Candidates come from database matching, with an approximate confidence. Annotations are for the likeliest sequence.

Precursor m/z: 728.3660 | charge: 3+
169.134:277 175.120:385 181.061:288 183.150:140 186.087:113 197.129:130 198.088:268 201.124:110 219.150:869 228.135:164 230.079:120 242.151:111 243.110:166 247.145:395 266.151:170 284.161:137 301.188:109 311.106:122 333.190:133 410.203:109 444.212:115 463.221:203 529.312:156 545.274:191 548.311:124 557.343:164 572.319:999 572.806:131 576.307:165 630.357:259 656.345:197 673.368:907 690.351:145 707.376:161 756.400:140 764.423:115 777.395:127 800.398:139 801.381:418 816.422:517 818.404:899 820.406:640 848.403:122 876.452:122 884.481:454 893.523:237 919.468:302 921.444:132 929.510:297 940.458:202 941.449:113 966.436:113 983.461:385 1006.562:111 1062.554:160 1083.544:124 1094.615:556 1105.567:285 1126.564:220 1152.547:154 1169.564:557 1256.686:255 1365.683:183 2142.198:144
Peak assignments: PV-CO internal (169.134), y1 (175.120), PV internal (197.129), VT internal (201.124), a2 (219.150), LN internal (228.135), NQ internal (243.110), b2 (247.145), PVS-H2O internal (266.151), PVS internal (284.161), YM[Oxidation] internal (311.106), TDLN internal (444.212), b4 (463.221), a5 (548.311), y4 (572.319), b5 (576.307), y5-NH3 (656.345), y5 (673.368), b6 (690.351), y6-CH4SO (756.400), b7-H2O (800.398), b7-NH3 (801.381), b7 (818.404), y6 (820.406), y7-CH4SO (919.468), b16²⁺ (940.458), y7-NH3 (966.436), y7 (983.461), b10-H2O (1083.544), y9-CH4SO (1105.567), y9-NH3 (1152.547), y9 (1169.564), y11 (1365.683)
Match: FVTDLNQPVSVYM[Oxidation]TPK[Carbamyl]ER (confidence 90%)
Mods: oxidation on M13 and carbamylation on K16
Calculated mass: 2182.0729 Da
Mass error: +1.5 ppm
Explained intensity: 63%
Protein's organism: Enterobacter cloacae

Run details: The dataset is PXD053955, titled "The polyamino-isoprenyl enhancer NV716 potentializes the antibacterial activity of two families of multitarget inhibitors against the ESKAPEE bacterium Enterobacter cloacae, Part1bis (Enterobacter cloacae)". The origin of the sample is Enterobacter cloacae. Cells treated overnight with probe plus NV716 were bead-lysed, clicked to desthiobiotin-PEG3-azide and enriched on streptavidin. Proteins ran briefly into a NuPAGE gel and were trypsin digested. LC-MS/MS ran on a Q Exactive Plus with HCD, label-free quantification. The sample: strain: ATCC 23355; material: cell lysate; extract: streptavidin enrichment of click-labelled proteins. The proteins were cleaved with trypsin. Note that the instrument was Q Exactive Plus. Note that fragments of known charge are reported as if singly charged.